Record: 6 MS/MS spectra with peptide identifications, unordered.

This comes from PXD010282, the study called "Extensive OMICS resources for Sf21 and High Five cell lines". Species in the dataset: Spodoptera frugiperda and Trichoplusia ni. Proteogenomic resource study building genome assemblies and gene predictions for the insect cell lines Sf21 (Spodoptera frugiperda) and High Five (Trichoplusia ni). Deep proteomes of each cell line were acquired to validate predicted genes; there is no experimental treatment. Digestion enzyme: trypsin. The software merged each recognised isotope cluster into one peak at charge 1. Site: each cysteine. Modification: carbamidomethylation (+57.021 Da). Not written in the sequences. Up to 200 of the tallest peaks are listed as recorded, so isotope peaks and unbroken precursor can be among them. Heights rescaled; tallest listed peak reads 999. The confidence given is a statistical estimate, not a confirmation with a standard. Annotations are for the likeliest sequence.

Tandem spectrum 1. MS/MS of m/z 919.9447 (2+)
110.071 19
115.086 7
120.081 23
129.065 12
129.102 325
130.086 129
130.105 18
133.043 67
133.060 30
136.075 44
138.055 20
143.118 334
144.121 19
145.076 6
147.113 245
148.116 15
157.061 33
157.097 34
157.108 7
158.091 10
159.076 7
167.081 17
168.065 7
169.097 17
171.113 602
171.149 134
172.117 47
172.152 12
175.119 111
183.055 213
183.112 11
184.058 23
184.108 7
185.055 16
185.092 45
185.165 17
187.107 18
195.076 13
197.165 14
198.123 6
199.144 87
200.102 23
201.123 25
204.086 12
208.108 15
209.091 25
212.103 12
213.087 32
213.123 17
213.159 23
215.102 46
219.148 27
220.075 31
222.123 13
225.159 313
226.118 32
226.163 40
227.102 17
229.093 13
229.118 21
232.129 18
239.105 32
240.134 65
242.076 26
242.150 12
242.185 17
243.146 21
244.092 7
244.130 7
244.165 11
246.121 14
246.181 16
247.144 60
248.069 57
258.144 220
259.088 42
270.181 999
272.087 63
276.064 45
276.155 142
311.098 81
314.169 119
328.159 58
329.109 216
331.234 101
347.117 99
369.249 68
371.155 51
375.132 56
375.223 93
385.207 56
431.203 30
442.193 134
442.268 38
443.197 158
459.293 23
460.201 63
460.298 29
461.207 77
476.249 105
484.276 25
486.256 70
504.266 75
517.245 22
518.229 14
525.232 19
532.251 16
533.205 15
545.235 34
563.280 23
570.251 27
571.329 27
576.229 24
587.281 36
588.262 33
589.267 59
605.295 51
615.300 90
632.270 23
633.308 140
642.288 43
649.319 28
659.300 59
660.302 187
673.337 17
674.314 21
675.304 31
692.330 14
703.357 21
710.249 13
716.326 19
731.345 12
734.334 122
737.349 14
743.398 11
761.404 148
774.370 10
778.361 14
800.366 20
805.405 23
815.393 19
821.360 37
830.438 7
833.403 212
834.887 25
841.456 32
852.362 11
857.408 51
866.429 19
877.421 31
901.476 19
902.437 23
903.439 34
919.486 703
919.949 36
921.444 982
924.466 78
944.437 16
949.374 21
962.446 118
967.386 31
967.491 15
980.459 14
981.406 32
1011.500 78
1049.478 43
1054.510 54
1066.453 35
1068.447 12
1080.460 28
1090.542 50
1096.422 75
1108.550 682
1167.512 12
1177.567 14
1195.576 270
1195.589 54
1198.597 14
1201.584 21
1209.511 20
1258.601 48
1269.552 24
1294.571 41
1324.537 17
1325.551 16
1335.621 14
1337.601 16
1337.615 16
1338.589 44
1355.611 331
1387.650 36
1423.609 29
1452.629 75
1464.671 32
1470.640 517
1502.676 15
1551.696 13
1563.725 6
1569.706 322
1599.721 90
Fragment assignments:
147.11,y1
276.16,y2
375.22,y3
504.27,y4
633.31,y5
761.40,y6
924.47,y7
1011.50,y8
1108.55,y9
1195.59,y10
1355.61,y11
1470.64,y12
1569.71,y13
834.89,y14^2
171.11,b2
270.18,b3
369.25,b4
484.28,b5
731.35,b7
1335.62,b12
1464.67,b13
1563.73,b14
129.10,y1-18
130.09,y1-17
258.14,y2-18
486.26,y4-18
615.30,y5-18
743.40,y6-18
1090.54,y9-18
1177.57,y10-18
1337.60,y11-18
1338.59,y11-17
1452.63,y12-18
1551.70,y13-18
143.12,a2
242.19,a3
919.95,p^2
157.10,int. SP-28
167.08,int. SP-18
171.15,int. VV-28
185.09,int. SP
185.17,int. LV-28
187.11,int. VD-28
199.14,int. VV
201.12,int. EV-28
213.16,int. LV
215.10,int. VD
220.08,int. CS-28
229.12,int. EV
248.07,int. CS
276.06,int. DC
314.17,int. VVD
375.13,int. VDC
476.25,int. PSYK
605.30,int. PSYKE
734.33,int. PSYKEE
133.04,imm C(cam)
136.08,imm Y
130.11,y1-18 isotope
144.12,a2 isotope
148.12,y1 isotope
172.12,b2 isotope
172.15,int. VV-28 isotope
Best hit: GLVVDCSPSYKEEVEK
Match probability: 99%
Modified residues: only the fixed ones | Precursor mass error: -1.1 ppm | Share of listed intensity explained: 51% | Protein match: 2-oxoglutarate and iron-dependent oxygenase domain-containing protein 3 (LOC118274049, A0A2H1W8T1)

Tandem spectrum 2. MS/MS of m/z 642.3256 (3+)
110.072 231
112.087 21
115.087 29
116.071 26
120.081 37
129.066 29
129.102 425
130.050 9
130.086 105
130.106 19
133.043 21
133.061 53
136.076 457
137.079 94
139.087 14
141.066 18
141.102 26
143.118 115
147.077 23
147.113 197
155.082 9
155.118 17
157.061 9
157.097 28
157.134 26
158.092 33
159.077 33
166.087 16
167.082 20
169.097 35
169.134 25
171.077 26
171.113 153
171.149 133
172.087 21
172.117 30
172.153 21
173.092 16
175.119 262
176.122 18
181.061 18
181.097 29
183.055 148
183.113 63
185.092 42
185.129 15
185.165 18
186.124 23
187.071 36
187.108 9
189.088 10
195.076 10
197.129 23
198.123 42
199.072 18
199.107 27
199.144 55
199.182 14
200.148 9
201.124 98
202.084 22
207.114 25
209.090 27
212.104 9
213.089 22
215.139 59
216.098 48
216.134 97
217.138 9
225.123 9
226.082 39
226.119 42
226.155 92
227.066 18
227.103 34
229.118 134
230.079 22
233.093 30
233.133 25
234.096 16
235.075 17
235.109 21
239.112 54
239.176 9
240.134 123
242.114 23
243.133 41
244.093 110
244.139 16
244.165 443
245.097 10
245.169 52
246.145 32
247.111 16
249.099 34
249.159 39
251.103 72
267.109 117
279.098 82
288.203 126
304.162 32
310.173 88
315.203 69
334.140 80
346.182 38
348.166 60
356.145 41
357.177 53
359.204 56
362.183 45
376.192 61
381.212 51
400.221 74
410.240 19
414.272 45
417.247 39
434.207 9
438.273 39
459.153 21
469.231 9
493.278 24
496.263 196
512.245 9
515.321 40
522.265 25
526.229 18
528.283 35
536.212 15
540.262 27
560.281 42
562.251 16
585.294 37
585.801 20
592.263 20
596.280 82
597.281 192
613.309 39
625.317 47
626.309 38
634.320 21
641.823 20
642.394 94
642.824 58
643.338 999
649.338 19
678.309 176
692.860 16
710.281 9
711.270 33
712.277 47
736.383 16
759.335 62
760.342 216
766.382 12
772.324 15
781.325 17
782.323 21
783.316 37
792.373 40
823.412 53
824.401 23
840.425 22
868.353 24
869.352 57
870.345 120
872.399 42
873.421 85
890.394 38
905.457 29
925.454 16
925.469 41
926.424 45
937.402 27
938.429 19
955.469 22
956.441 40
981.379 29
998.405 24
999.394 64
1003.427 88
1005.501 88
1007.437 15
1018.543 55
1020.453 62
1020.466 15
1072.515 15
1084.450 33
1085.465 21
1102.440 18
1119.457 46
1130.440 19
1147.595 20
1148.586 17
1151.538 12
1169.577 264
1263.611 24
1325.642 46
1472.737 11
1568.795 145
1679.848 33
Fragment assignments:
147.11,y1
244.17,y2
414.27,y4
515.32,y5
1169.58,y11
585.29,y11^2
649.34,y12^2
692.86,y13^2
1568.80,y15
229.12,b2
357.18,b3
129.10,y1-18
130.09,y1-17
226.16,y2-18
249.16,y5-18^2
201.12,a2
400.22,int. PSSK
526.23,int. PAQND
130.11,y1-18 isotope
245.17,y2 isotope
585.80,y11^2 isotope
Best hit: LDQPSSKPAQNDETGLPK
Match probability: 90%
Modified residues: none | Precursor mass error: +0.6 ppm | Share of listed intensity explained: 20% | Protein match: Farnesyl pyrophosphate synthase (LOC118266239, A0A2H1WV31)

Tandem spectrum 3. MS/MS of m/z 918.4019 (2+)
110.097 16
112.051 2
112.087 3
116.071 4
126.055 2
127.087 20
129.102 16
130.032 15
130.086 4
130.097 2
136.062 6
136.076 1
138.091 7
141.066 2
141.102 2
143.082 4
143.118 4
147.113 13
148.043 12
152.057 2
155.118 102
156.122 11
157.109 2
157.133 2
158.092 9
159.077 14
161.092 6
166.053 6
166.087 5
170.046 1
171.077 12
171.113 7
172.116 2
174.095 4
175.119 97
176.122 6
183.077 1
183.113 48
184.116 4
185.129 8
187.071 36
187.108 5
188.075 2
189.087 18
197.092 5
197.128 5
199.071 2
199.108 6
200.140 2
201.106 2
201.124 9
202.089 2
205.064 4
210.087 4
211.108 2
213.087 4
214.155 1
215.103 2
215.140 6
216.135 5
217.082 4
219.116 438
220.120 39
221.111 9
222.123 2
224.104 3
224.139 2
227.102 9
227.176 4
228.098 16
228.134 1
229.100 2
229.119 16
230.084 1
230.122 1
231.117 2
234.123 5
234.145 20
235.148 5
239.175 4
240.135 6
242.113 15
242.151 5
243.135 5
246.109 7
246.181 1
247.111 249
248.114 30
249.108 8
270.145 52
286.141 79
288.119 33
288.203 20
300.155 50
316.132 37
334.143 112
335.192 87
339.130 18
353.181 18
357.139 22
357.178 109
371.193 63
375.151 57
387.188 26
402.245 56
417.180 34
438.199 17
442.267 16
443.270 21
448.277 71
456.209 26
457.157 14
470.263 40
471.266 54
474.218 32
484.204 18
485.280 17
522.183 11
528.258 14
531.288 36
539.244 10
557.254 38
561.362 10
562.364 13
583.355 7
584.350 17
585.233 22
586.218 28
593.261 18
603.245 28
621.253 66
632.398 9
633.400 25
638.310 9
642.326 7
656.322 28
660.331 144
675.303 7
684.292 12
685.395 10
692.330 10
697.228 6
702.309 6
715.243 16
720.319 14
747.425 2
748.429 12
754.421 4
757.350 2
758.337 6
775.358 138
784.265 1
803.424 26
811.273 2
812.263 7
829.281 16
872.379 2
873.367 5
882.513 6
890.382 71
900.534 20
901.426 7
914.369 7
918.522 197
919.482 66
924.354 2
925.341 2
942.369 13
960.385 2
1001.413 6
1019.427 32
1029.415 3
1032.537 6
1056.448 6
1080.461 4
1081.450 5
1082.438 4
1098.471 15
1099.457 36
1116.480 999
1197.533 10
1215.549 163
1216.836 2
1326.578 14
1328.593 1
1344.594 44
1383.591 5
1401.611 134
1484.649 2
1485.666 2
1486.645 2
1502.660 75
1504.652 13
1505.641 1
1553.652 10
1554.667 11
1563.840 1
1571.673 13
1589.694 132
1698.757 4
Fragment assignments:
175.12,y1
288.20,y2
402.25,y3
531.29,y4
660.33,y5
775.36,y6
890.38,y7
1019.43,y8
1116.48,y9
1215.55,y10
1344.59,y11
1401.61,y12
1502.66,y13
1589.69,y14
247.11,b2
334.14,b3
621.25,b6
720.32,b7
157.11,y1-18
158.09,y1-17
642.33,y5-18
757.35,y6-18
758.34,y6-17
872.38,y7-18
1001.41,y8-18
1098.47,y9-18
1099.46,y9-17
1197.53,y10-18
1326.58,y11-18
1383.59,y12-18
1484.65,y13-18
1571.67,y14-18
183.11,b2-64
270.15,b3-64
316.13,b3-18
371.19,b4-64
417.18,b4-18
557.25,b6-64
603.25,b6-18
656.32,b7-64
702.31,b7-18
219.12,a2
593.26,a6
692.33,a7
141.07,int. TG-18
159.08,int. TG
161.09,int. ST-28
171.08,int. ST-18
187.07,int. GE
187.11,int. VS
189.09,int. ST
197.13,int. VP
199.11,int. PE-28
200.14,int. NI-28
201.12,int. EV-28
211.11,int. EV-18
227.10,int. PE
228.10,int. STG-18
228.13,int. NI
229.12,int. EV
246.11,int. STG
286.14,int. GEV
288.12,int. TGE
357.18,int. ENI
375.15,int. STGE
387.19,int. TGEV
457.16,int. PEDD
715.24,int. PEDDEE
112.09,imm R-17
176.12,y1 isotope
184.12,b2-64 isotope
188.08,int. GE isotope
220.12,a2 isotope
229.10,int. STG-18 isotope
230.12,int. EV isotope
248.11,b2 isotope
Best hit: M(ox)VSTGEVPEDDEENIR
Match probability: 99%
Modified residues: oxidation on M1 | Precursor mass error: +0.1 ppm | Share of listed intensity explained: 72%

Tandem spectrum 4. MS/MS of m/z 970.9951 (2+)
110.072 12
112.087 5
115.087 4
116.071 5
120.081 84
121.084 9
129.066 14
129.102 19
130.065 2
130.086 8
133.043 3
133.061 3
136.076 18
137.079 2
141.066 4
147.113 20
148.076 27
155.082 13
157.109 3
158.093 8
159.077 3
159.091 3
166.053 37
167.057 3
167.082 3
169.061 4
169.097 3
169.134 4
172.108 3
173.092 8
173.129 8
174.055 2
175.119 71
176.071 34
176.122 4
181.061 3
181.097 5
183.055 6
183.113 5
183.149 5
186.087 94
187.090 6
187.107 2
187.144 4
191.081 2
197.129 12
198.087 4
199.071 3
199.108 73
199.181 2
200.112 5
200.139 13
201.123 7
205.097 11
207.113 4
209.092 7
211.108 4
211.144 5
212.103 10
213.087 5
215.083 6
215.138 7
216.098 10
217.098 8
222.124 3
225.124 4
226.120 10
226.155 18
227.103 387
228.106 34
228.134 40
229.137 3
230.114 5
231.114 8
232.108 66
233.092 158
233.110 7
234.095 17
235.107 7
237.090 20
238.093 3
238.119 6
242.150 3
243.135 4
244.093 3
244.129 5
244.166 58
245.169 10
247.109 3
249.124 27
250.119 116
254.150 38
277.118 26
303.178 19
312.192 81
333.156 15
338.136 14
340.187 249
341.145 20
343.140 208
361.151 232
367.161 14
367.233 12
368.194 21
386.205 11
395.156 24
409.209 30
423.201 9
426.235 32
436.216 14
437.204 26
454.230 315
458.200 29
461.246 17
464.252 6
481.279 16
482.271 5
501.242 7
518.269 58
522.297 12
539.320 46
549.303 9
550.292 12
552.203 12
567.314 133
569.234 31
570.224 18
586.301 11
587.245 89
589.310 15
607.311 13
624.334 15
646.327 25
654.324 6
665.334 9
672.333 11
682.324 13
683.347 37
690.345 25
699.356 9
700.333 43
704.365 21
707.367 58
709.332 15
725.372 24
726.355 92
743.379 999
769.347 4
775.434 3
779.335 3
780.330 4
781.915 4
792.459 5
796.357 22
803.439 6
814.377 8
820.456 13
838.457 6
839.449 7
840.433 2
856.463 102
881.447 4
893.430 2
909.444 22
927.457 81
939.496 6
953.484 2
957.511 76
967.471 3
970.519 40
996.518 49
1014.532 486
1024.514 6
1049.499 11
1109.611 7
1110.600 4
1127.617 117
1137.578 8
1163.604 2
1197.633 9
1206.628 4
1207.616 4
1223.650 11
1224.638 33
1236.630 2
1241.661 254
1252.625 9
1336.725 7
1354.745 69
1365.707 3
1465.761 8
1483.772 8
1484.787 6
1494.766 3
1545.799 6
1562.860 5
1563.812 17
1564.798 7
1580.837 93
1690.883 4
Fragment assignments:
147.11,y1
700.33,y5
814.38,y6
927.46,y7
1580.84,y13
247.11,b2
361.15,b3
1014.53,b9
1127.62,b10
1241.66,b11
129.10,y1-18
130.09,y1-17
682.32,y5-18
909.44,y7-18
1236.63,y10-18
654.32,y11-18^2
1563.81,y13-17
781.92,y13-18^2
183.11,b2-64
343.14,b3-18
996.52,b9-18
1109.61,b10-18
1223.65,b11-18
1224.64,b11-17
333.16,a3
112.09,imm R-17
136.08,imm Y
137.08,imm Y isotope
Best hit: VM(ox)NVRAQQAINM(ox)SYRK
Match probability: 85%
Modified residues: oxidation on M2 and oxidation on M12 | Precursor mass error: +1.9 ppm | Share of listed intensity explained: 26% | Protein match: Nardilysin-like isoform X1 (LOC113503180, A0A7E5WKF1)

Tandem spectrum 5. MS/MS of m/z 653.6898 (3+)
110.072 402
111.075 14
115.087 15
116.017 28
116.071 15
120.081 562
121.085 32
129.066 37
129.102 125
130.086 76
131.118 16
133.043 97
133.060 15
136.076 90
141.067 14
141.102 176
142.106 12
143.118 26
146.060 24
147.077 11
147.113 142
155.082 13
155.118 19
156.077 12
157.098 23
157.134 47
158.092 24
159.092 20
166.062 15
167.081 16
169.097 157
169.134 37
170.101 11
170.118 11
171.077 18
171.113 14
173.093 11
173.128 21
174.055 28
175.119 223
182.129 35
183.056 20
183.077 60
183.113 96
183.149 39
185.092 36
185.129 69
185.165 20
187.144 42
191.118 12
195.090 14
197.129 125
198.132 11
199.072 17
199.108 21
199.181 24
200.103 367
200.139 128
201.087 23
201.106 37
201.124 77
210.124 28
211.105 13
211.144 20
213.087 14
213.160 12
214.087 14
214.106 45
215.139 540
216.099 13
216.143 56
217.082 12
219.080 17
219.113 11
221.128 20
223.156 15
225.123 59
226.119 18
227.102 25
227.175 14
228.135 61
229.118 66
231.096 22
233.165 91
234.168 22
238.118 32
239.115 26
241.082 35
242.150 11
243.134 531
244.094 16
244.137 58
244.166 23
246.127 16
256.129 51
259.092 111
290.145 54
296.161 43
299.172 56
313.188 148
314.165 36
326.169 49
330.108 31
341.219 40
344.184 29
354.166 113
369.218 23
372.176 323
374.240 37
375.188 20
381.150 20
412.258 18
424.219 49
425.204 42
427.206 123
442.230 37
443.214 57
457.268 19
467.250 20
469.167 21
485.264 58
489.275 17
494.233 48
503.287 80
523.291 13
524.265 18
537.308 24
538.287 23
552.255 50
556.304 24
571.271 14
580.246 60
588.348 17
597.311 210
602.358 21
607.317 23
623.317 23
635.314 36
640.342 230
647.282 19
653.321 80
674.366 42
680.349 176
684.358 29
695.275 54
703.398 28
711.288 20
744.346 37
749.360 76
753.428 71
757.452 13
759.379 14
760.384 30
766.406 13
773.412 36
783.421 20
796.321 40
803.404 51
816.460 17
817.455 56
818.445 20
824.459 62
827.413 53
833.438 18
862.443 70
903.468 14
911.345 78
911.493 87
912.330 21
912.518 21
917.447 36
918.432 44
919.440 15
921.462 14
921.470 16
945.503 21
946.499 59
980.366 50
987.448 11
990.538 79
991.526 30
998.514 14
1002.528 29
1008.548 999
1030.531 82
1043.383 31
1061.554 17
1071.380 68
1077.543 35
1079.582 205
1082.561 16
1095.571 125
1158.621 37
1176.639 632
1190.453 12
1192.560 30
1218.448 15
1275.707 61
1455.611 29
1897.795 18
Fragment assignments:
147.11,y1
374.24,y3
503.29,y4
640.34,y5
753.43,y6
824.46,y7
911.49,y8
1008.55,y9
1079.58,y10
1176.64,y11
1275.71,y12
243.13,b2
372.18,b3
485.26,b4
556.30,b5
684.36,b6
783.42,b7
129.10,y1-18
130.09,y1-17
623.32,y5-17
990.54,y9-18
991.53,y9-17
1158.62,y11-18
225.12,b2-18
354.17,b3-18
467.25,b4-18
538.29,b5-18
766.41,b7-17
215.14,a2
344.18,a3
457.27,a4
141.10,int. PA-28
157.10,int. PS-28
157.13,int. LA-28
167.08,int. PS-18
169.10,int. PA
169.13,int. VP-28
185.09,int. PS
185.13,int. LA
197.13,int. VP
200.10,int. AQ
200.14,int. QV-28
216.10,int. EN-28
228.14,int. QV
231.10,int. EE-28
238.12,int. APS-18
241.08,int. EE-18
244.09,int. EN
256.13,int. APS
259.09,int. EE
299.17,int. AQV
313.19,int. LAQ
381.15,int. HEN
412.26,int. LAQV
424.22,int. PAPSA
442.23,int. ELAQ
443.21,int. EELA
494.23,int. IHEN
537.31,int. PAPSAI
635.31,int. PSAIHE
110.07,imm H
111.08,imm H isotope
142.11,int. PA-28 isotope
170.10,int. PA isotope
198.13,int. VP isotope
201.11,int. AQ isotope
216.14,a2 isotope
244.14,b2 isotope
Best hit: IEELAQVPAPSAIHENIK
Match probability: 99%
Modified residues: none | Precursor mass error: +0.1 ppm | Share of listed intensity explained: 59% | Protein match: SFRICE_035311 (SFRICE_035311, A0A2H1WQL2)

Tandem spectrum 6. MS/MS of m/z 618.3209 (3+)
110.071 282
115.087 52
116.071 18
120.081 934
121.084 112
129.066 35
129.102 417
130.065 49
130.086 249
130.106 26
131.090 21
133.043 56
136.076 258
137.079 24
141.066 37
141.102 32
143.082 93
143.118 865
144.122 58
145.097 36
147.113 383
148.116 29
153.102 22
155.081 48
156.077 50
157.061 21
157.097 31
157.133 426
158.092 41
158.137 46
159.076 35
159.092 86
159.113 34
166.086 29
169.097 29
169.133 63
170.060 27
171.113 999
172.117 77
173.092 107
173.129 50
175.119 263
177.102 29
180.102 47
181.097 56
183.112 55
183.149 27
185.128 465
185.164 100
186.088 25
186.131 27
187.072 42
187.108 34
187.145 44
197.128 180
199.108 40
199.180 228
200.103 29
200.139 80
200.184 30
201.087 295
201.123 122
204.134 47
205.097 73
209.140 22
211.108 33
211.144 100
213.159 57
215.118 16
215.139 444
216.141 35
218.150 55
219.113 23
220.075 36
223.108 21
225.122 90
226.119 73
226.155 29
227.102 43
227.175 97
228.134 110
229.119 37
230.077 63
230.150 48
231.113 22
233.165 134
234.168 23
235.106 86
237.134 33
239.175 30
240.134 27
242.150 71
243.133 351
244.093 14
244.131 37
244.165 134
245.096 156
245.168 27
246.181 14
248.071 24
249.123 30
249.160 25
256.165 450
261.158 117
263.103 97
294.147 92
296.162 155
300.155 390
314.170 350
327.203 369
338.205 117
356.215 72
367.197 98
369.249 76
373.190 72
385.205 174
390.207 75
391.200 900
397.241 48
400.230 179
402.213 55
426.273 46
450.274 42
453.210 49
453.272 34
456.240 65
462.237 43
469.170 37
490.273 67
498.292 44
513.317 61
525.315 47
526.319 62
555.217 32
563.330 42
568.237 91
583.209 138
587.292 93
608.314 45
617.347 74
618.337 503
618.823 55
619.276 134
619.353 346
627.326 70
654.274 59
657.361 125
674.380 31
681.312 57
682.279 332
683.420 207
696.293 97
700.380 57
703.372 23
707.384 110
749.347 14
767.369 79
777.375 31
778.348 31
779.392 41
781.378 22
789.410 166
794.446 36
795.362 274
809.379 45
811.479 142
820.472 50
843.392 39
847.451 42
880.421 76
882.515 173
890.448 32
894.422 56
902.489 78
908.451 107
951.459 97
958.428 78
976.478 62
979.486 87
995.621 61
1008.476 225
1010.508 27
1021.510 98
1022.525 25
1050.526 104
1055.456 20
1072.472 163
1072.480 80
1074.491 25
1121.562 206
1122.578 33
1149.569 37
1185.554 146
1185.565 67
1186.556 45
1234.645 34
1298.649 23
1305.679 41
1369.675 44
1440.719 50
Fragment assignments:
147.11,y1
294.15,y2
391.20,y3
490.27,y4
627.33,y5
314.17,y5^2
958.43,y8
1072.47,y9
1185.55,y10
1298.65,y11
1369.68,y12
1440.72,y13
171.11,b2
300.16,b3
129.10,y1-18
130.09,y1-17
230.15,y2-64
327.20,y3-64
373.19,y3-18
426.27,y4-64
563.33,y5-64
1008.48,y9-64
1121.56,y10-64
1234.65,y11-64
1305.68,y12-64
153.10,b2-18
143.12,a2
256.17,int. LAA
369.25,int. LAAL
385.21,int. AELA
453.21,int. TDHV
469.17,int. DTDH
110.07,imm H
130.11,y1-18 isotope
131.09,y1-17 isotope
144.12,a2 isotope
148.12,y1 isotope
172.12,b2 isotope
1186.56,y10 isotope
Best hit: VAELAALLNDTDHVPM(ox)K
Match probability: 99%
Modified residues: oxidation on M16 | Precursor mass error: +0.4 ppm | Share of listed intensity explained: 35% | Protein match: phospholipase A2 (LOC118272510, A0A9R0ESY8)